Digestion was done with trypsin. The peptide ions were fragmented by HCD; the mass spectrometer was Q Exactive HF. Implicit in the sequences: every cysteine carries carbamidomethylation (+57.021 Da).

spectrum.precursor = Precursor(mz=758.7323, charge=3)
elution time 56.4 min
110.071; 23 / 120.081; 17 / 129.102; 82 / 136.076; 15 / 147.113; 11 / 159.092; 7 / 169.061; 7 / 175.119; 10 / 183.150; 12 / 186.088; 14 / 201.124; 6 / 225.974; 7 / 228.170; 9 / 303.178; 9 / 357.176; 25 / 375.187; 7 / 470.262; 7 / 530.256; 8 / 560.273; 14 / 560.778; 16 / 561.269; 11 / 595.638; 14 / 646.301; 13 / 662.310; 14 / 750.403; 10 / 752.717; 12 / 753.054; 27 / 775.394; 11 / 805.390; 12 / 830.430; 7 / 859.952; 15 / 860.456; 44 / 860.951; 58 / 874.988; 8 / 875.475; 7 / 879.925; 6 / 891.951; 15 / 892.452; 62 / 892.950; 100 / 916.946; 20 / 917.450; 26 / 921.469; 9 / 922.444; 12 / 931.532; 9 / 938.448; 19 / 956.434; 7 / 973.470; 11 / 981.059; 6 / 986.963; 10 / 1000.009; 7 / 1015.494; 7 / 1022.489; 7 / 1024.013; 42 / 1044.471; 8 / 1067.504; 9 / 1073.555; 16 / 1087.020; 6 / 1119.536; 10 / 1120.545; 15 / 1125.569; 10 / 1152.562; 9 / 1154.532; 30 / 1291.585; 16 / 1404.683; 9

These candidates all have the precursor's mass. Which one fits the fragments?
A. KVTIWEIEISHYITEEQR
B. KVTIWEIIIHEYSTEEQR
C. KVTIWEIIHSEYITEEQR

It is C, KVTIWEIIHSEYITEEQR. Number of matched b and y ions: 13 for A, 12 for B and 17 for C.

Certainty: 99%
Assignments:
* 110.071 = immonium H
* 136.076 = immonium Y
* 159.092 = immonium W
* 175.119 = y1
* 228.170 = b2
* 303.178 = y2
* 561.269 = y4
* 646.301 = y10^2
* 662.310 = y5
* 750.403 = b12^2
* 752.717 = precursor-18^3
* 753.054 = precursor-17^3
* 775.394 = y6
* 916.946 = y14^2
* 917.450 = y14^2 isotope
* 938.448 = y7
* 973.470 = y15^2
* 1015.494 = y16-17^2
* 1024.013 = y16^2
* 1067.504 = y8
* 1073.555 = y17^2
* 1154.532 = y9
* 1291.585 = y10
* 1404.683 = y11